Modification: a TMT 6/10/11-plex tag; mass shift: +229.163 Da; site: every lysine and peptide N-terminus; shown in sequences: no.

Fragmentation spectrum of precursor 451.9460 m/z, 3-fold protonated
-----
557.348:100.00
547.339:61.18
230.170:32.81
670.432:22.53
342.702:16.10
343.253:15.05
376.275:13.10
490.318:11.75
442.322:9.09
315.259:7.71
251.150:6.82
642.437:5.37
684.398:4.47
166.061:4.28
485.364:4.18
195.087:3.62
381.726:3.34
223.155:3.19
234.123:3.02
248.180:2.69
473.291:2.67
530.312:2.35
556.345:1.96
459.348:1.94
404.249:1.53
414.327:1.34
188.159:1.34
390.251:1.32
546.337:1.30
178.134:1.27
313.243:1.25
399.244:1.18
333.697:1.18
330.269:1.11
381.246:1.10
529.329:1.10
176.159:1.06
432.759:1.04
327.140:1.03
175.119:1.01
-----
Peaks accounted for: 376.275 is y1 +K | 490.318 is y2 +N | 547.339 is y3 +G | 684.398 is y4 +H | 342.702 is y4^2 | 399.244 is y5^2 +L | 343.253 is b1 +I | 442.322 is b2 +V | 557.348 is b3 +D | 670.432 is b4 +L | 404.249 is b5^2 +H | 432.759 is b6^2 +G | 473.291 is y2-17 | 529.329 is y3-18 | 530.312 is y3-17 | 315.259 is a1 | 414.327 is a2 | 642.437 is a4 | 195.087 is HG internal | 223.155 is LH-28 internal | 251.150 is LH internal | 230.170 is tag ion
Match: IVDLHGNK (prob. 0.99)
Elemental formula: C55[13C]8H106N14[15N]2O16; Precursor error: -1.5 ppm; Intensity explained: 90%; Cleavages seen: 7 of 7; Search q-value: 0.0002; From protein: Lethal (3) 80Fj, isoform A (l(3)80Fj, Q7PLL6); Observed mass: 1352.816 Da

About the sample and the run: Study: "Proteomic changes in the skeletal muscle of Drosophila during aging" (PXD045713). Sample origin: Drosophila melanogaster. The sample: run type: fraction series; strain: w1118; material: thorax (skeletal muscle), male; mixed conditions: age 1 week and 8 weeks; fraction: 1. Proteolysis was carried out with trypsin. Recorded with HCD fragmentation (instrument: Orbitrap Fusion).